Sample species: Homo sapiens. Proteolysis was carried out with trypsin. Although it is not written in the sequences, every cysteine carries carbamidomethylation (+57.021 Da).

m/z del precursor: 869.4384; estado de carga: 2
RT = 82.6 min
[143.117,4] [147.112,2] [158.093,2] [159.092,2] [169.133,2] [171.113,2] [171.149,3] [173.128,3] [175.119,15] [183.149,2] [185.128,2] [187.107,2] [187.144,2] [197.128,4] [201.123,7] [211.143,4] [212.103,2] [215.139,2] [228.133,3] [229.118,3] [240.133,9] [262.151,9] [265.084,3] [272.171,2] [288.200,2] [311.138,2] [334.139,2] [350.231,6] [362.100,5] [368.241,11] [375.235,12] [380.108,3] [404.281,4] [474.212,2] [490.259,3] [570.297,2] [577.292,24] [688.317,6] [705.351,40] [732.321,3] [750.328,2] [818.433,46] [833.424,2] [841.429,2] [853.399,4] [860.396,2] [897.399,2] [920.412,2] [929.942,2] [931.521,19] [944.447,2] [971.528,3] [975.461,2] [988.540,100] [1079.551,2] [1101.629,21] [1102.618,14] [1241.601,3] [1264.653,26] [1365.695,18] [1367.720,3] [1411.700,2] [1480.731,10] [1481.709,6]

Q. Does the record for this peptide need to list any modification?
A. Yes, it carries dioxidation on M6.

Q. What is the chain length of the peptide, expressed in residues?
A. Number of residues: 16.

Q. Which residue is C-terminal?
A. It is arginine (R).

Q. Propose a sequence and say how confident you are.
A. {"GSLDTM(+31.99)LGLLQSDLSR": "90%"}

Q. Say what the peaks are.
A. 143.117 [int LG-CO], 158.093 [y1-NH3], 171.113 [int LG], 173.128 [int SL-CO], 175.119 [y1], 201.123 [int SL], 229.118 [int LD], 240.133 [b3-H2O], 262.151 [y2], 265.084 [int TM(+31.99)], 362.100 [int DTM(+31.99)-H2O], 375.235 [y3], 380.108 [int DTM(+31.99)], 474.212 [b5], 490.259 [y4], 577.292 [y5], 688.317 [y6-NH3], 705.351 [y6], 732.321 [b7-H2O], 750.328 [b7], 818.433 [y7], 931.521 [y8], 971.528 [y9-NH3], 988.540 [y9], 1101.629 [y10], 1264.653 [y11], 1365.695 [y12], 1480.731 [y13]